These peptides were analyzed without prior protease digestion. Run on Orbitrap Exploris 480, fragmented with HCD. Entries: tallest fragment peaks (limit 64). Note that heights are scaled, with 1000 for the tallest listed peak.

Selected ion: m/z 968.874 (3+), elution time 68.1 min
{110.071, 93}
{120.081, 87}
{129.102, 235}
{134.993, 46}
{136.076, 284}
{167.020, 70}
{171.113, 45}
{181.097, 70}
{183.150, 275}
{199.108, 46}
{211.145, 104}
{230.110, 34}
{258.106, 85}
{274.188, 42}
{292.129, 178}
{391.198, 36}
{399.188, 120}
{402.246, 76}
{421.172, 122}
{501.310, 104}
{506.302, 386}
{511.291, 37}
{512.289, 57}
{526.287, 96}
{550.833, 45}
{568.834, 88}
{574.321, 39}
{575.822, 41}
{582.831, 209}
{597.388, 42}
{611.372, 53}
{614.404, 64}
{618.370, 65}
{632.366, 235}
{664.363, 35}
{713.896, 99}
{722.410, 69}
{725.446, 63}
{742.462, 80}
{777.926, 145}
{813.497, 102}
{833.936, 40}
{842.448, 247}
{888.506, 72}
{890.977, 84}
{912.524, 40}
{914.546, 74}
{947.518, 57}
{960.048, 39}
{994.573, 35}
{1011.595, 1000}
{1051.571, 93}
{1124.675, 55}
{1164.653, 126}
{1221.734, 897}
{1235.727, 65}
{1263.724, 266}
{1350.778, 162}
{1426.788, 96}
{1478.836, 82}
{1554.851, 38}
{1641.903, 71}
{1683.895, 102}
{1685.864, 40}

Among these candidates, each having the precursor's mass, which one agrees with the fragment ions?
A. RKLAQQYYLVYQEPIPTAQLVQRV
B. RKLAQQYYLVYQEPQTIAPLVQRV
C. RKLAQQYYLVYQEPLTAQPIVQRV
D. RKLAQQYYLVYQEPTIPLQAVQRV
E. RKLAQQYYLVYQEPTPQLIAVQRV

Best fit: A
Matched b and y ions: 32 for A, 26 for B, 29 for C, 26 for D and 25 for E.

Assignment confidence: 0.98
Labelled peaks:
1011.60	y9
1221.73	y11
506.30	y9²⁺
136.08	imm Y
183.15	internal PI-CO
1263.72	b10
842.45	b13²⁺
632.37	b10²⁺
582.83	b9²⁺
292.13	internal QY
1350.78	y12
777.93	b12²⁺
1164.65	b9
421.17	internal YQE
501.31	y4
211.15	internal PI
1683.90	b13
813.50	y7
713.90	b11²⁺
1426.79	b11
526.29	b8²⁺
1051.57	b8
890.98	b14²⁺
1478.84	y13
742.46	y6
402.25	y3
914.55	y8
888.51	b7
1641.90	y14
181.10	internal PT-H2O
1235.73	a10
614.40	y5
725.45	b6
947.52	b15²⁺
1124.68	y10
611.37	y11²⁺
199.11	internal PT
171.11	internal PT-CO
597.39	b5
274.19	y2
833.94	b13-NH3²⁺
574.32	b9-NH3²⁺
1554.85	b12
511.29	internal PTAQL
391.20	internal VYQ
994.57	y9-NH3